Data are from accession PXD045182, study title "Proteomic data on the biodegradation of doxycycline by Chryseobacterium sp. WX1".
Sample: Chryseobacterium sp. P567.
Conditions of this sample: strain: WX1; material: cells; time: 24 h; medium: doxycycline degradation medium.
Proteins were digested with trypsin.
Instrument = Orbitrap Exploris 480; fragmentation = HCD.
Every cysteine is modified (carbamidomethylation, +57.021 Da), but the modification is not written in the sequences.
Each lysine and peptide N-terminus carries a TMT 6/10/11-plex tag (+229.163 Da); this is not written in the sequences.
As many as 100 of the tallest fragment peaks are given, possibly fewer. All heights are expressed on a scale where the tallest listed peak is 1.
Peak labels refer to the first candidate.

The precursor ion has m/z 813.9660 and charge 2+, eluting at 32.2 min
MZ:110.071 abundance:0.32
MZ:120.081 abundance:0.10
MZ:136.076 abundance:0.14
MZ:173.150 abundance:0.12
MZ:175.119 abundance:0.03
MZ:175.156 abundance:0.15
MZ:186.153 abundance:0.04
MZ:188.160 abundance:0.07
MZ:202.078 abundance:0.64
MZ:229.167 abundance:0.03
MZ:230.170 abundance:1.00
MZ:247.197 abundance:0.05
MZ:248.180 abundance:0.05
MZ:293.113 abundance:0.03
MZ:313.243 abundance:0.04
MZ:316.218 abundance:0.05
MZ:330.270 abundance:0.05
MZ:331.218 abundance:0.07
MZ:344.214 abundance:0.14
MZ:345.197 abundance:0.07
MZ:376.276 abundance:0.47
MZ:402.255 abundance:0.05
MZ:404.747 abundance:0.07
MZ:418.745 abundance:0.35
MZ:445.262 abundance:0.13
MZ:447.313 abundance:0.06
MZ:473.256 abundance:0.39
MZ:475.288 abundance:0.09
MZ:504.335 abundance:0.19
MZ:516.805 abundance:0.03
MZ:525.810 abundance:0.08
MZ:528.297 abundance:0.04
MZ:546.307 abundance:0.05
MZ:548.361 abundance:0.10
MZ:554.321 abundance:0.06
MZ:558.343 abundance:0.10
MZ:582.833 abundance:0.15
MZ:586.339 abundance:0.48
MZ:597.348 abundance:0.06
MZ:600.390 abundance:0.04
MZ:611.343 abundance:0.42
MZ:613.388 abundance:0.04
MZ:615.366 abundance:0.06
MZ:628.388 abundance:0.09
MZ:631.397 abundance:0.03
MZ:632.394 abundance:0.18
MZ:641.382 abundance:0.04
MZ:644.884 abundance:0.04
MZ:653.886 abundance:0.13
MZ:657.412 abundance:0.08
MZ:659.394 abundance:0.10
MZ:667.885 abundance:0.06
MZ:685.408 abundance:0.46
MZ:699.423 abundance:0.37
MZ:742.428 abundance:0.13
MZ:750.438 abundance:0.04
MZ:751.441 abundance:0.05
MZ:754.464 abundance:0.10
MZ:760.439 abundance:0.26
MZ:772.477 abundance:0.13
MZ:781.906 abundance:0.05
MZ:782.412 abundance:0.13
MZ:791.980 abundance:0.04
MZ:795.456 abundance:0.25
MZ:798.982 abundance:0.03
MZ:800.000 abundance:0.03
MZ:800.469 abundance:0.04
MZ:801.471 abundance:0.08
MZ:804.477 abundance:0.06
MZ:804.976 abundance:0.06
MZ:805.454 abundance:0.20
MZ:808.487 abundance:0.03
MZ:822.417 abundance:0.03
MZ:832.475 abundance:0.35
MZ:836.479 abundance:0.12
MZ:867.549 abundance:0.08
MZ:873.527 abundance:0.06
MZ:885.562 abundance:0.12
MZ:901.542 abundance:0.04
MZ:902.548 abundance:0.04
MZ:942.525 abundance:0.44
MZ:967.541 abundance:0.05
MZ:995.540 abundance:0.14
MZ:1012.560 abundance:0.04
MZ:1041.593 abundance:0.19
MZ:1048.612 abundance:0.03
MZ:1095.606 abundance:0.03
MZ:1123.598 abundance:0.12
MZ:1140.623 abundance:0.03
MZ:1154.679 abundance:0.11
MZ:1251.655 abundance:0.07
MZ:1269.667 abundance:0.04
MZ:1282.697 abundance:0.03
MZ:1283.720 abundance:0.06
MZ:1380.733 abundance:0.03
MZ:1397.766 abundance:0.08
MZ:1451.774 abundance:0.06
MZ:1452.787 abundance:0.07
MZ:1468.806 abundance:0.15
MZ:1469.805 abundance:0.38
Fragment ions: 376.276: y1 | 504.335: y2 | 632.394: y3 | 795.456: y4 | 942.525: y5 | 1041.593: y6 | 1154.679: y7 | 1283.720: y8 | 344.214: b1 | 473.256: b2 | 586.339: b3 | 685.408: b4 | 832.475: b5 | 995.540: b6 | 1123.598: b7 | 1251.655: b8 | 615.366: y3-NH3 | 316.218: a1 | 445.262: a2 | 558.343: a3 | 657.412: a4 | 804.477: a5 | 967.541: a6 | 1095.606: a7 | 805.454: p-NH3++ | 120.081: imm F | 136.076: imm Y | 230.170: intact tag
Putative peptide: NELVFYQQK
Estimated confidence: 99%
Close rivals: none
Elemental formula: C70[13C]8H121N15[15N]2O20 | Backbone bonds with an ion: 8 of 8 | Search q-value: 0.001 | Residues whose order the peaks leave open: none